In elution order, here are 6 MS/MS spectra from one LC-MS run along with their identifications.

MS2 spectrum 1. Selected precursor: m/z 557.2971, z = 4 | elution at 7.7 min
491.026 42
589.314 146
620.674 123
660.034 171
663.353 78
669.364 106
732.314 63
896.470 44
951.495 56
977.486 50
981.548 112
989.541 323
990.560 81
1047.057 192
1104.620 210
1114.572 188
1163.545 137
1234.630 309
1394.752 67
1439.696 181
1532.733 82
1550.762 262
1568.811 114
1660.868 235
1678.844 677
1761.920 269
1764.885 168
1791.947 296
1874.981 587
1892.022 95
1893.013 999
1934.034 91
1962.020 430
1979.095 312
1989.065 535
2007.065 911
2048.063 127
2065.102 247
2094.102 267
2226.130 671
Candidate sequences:
  AMERFGSRNGKTSKKITISD [strong]
Modified residues: none | Elemental formula: C93H160N30O31S | Bonds covered: 7 of 19 | Source protein: Peptidyl-prolyl cis-trans isomerase A (Ppia, P17742) | Position in protein: 141-160 | Organism: Mus musculus | Order taken from the database: A1-K11, T12-K14
Explained peaks:
b11	1234.630
b14	1550.762
b15	1678.844
b16	1791.947
b16++	896.470
b17	1893.013
b18+++	669.364
b19++	1047.057
y18-NH3	2007.065
b14-H2O	1532.733
b15-H2O	1660.868
b17-H2O	1874.981
b18-NH3	1989.065
precursor	2226.130

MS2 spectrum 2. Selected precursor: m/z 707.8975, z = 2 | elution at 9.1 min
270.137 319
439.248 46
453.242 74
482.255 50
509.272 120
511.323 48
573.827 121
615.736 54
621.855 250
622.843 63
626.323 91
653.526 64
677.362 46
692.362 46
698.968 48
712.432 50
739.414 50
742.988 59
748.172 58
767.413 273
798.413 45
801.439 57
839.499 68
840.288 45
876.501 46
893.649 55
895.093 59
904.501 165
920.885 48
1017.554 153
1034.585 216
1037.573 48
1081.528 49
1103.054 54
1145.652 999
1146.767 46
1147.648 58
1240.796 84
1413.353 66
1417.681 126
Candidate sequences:
  ARPNSGAIHLKPPG [strong]
Modified residues: none | Elemental formula: C62H103N21O17 | Bonds covered: 5 of 13 | Source protein: PHD finger protein 24 (Phf24, Q80TL4) | Position in protein: 387-400 | Organism: Mus musculus | Order taken from the database: A1-I8, P13-G14
Explained peaks:
y5	511.323
b8	767.413
b10	1017.554
b11	1145.652
b12++	621.855
a8	739.414

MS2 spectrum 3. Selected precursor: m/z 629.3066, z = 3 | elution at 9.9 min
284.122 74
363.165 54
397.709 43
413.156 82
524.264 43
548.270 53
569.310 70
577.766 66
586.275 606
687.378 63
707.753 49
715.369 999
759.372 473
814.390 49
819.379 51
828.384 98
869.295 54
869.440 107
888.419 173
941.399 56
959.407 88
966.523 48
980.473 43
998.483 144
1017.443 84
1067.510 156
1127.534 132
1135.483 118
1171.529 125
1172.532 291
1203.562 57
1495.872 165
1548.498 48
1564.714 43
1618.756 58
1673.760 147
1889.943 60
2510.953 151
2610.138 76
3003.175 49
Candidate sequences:
  GRATLSEPGEEPQHPSPP [strong]
Modified residues: none | Elemental formula: C80H124N24O29 | Bonds covered: 5 of 17 | Source protein: Protein phosphatase 1 regulatory subunit 1B (Ppp1r1b, Q60829) | Position in protein: 177-194 | Organism: Mus musculus | Order taken from the database: G1-E7, P8-G9, P12-S16
Explained peaks:
y7	759.372
y8	888.419
y11	1171.529
y11++	586.275
b7	715.369
b9	869.440
b10	998.483
b11	1127.534
b16	1673.760
b8-H2O++	397.709
b10-H2O	980.473
b16-H2O++	828.384
a7	687.378
int. EPG	284.122

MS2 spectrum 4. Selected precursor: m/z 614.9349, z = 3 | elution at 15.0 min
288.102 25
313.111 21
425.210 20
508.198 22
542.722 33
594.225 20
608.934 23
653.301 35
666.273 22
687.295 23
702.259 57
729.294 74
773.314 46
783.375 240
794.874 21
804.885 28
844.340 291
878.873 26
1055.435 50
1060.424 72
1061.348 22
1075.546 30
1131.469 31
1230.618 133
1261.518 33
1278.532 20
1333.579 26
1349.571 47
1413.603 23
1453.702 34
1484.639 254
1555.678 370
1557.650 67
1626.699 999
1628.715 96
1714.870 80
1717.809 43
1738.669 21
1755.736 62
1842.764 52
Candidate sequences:
  SEAAADREDDPNFFKM [strong]
Modified residues: none | Elemental formula: C78H115N21O29S | Bonds covered: 6 of 15 | Source protein: Glutamate dehydrogenase 1, mitochondrial (Glud1, P26443) | Position in protein: 54-69 | Organism: Mus musculus | Order taken from the database: D6-D10, P11-M16
Explained peaks:
y6	783.375
y11	1413.603
y12	1484.639
y13	1555.678
y14	1626.699
y15	1755.736
b10	1060.424
precursor-H2O+++	608.934

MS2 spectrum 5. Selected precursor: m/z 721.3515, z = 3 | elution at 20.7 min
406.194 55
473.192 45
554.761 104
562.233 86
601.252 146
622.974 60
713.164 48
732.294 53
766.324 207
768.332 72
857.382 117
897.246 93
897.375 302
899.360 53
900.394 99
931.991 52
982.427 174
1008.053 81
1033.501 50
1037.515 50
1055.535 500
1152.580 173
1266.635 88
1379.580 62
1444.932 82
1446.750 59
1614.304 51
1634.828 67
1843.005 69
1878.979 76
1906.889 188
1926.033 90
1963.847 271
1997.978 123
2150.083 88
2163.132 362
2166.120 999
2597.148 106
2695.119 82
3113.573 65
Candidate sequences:
  VVGQLKADEDPIMGFHQMF [strong]
Modified residues: none | Elemental formula: C97H148N24O28S2 | Bonds covered: 5 of 18 | Order taken from the database: V1-G3, Q4-D10, G14-F19
Explained peaks:
y6	766.324
y7	897.375
y16	1906.889
b10	1055.535
b11	1152.580
b10-H2O	1037.515
int. MGFH	473.192

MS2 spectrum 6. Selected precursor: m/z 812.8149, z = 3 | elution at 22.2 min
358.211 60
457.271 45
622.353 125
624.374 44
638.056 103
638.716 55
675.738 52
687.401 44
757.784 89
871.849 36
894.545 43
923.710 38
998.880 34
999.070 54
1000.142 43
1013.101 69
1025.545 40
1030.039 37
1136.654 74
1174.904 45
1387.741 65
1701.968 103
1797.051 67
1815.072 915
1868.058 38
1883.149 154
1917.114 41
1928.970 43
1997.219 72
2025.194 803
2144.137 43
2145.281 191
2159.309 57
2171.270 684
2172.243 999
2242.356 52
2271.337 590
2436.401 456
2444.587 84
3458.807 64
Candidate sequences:
  MLRQILGQAKKHPSLIPLFVF [strong]
Modified residues: none | Elemental formula: C116H190N30O25S | Bonds covered: 5 of 20 | Source protein: Cytochrome c oxidase subunit NDUFA4 (Ndufa4, Q62425) | Position in protein: 1-21 | Organism: Mus musculus | Order taken from the database: M1-L15, P17-L18
Explained peaks:
y5	622.353
b15	1701.968
b16	1815.072
b18	2025.194
b18++	1013.101
b19	2172.243
b20	2271.337
b5-H2O	624.374
b16-H2O	1797.051
precursor	2436.401
int. PLF	358.211

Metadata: Origin (species): Mus musculus. Neuropeptides in the extracellular space of mouse primary somatosensory cortex were sampled in vivo with a membrane-free silicon nanodialysis probe and analysed by LC-MS (DDA-PASEF discovery, PRM-PASEF targeted). Somatosensory cortex tissue extracts were analysed by DDA to build a spectral library and to compare peptides with local mRNA expression. Measurement was carried out with no protease digestion. Mass spectrometer used: timsTOF Pro.